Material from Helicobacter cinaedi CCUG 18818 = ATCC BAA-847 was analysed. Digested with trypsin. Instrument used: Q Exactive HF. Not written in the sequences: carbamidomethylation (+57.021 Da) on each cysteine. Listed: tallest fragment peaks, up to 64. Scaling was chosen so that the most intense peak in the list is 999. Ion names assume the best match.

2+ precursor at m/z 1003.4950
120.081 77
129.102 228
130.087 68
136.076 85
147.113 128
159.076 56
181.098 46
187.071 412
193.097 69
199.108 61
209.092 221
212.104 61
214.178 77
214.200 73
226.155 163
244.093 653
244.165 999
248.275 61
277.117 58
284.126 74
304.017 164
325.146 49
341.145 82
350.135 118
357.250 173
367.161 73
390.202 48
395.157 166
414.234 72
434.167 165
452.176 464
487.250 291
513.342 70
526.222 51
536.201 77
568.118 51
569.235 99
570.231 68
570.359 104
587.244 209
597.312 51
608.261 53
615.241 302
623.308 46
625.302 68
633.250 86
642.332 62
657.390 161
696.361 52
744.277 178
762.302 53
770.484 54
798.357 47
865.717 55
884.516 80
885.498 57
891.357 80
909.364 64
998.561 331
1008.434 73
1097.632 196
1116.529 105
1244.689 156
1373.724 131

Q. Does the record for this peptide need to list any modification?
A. No, none to report.

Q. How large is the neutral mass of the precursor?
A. That works out to 2004.975 Da: (m/z − 1.00728) × 2.

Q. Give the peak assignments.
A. 147.113: y1, 244.165: y2, 357.250: y3, 513.342: y5, 570.359: y6, 657.390: y7, 770.484: y8, 884.516: y9, 998.561: y10, 1097.632: y11, 1244.689: y12, 1373.724: y13, 284.126: b3, 633.250: b6, 762.302: b7, 909.364: b8, 1008.434: b9, 129.102: y1-H2O, 130.087: y1-NH3, 226.155: y2-H2O, 209.092: b2-H2O, 395.157: b4-H2O, 452.176: b5-H2O, 615.241: b6-H2O, 744.277: b7-H2O, 891.357: b8-H2O, 199.108: a2, 159.076: internal GE-CO, 187.071: internal GE, 244.093: internal GEG, 277.117: internal EF, 341.145: internal PGEG, 350.135: internal EGY, 120.081: immonium F, 136.076: immonium Y

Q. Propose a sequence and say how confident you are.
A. EPGEGYEFVNNISGGVIPK (confidence 99%)

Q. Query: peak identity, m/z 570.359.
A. m/z 570.359 is identified as y6, representing the last 6 residues (GGVIPK), charge 1+.

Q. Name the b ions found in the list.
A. b3, b6, b7, b8 and b9.

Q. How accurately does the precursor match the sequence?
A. The calculated value is m/z 1003.4969, and the resulting error is -1.9 ppm.